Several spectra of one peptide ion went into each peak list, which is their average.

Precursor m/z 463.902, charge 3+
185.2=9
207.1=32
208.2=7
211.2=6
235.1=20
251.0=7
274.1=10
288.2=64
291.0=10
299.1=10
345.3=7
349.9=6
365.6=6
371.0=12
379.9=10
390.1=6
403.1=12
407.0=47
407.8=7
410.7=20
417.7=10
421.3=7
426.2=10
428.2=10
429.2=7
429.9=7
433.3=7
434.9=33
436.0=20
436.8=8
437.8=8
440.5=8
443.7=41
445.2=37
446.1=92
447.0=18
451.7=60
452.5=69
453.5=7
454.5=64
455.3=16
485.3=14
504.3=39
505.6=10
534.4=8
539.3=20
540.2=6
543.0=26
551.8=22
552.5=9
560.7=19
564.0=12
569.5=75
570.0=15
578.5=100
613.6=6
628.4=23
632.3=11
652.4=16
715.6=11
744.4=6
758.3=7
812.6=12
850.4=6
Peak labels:
288.2  y2+
403.1  y3+
504.3  y4+
632.3  y5+
578.5  y9++
235.1  b2+
485.3  b4+
758.3  b6+
379.9  b6++
443.7  b7++
551.8  b9++
207.1  a2+
434.9  y10+++ or b7-H2O++
Call: SFLHSWQTDIR [99%]
Modifications: none; Chemical formula: C63H92N18O18; Explained intensity: 31%; Stretches of unproven order: S1-F2, L3-H4, S5-W6, I10-R11

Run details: The biological source of the sample is Schizosaccharomyces pombe. Fragmentation was done with CID. Fragment tolerance: 0.5 m/z.